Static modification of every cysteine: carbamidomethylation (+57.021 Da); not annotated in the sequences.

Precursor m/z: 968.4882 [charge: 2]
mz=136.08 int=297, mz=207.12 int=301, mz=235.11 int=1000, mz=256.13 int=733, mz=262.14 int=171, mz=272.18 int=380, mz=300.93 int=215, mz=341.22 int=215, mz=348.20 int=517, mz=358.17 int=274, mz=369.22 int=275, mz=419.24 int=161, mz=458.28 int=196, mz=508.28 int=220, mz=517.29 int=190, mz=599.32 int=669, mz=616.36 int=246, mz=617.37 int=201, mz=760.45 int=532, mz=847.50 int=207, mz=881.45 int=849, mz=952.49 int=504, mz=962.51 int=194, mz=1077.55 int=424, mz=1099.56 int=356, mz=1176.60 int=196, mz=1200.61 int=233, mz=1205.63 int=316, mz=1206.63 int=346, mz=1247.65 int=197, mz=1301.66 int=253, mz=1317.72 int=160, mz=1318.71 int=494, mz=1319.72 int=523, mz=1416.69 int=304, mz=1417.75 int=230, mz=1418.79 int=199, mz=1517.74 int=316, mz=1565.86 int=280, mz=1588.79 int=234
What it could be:
  YAIATDTTFAPFEFVDK, probability 99%
Error: +16.3 ppm | Matched intensity: 42% | Cleavages seen: 11 of 16 | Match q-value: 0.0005 | Protein: Glutamine ABC transporter substrate-binding protein GlnH (BTBSAS_90038, A0A1D2L6T5) | Residues: 270-286 | Organism: Brochothrix thermosphacta | Stretches of unproven order: Y1-A2, P11-E13, F14-V15, D16-K17
Fragment annotation:
235.11: b2
881.45: y7
348.20: b3
952.49: y8
1099.56: y9
1517.74: y13
1416.69: y12
207.12: a2
136.08: imm(Y)
1301.66: y11
1588.79: y14
1200.61: y10
508.28: y4
262.14: y2
419.24: b4

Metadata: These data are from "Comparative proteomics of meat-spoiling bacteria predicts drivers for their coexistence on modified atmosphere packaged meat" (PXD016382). Sample conditions: material: bacterial cells; medium: meat simulation medium; time: exponential growth phase. Peptides were produced with trypsin as the protease. Run on Q Exactive HF-X, fragmented with HCD.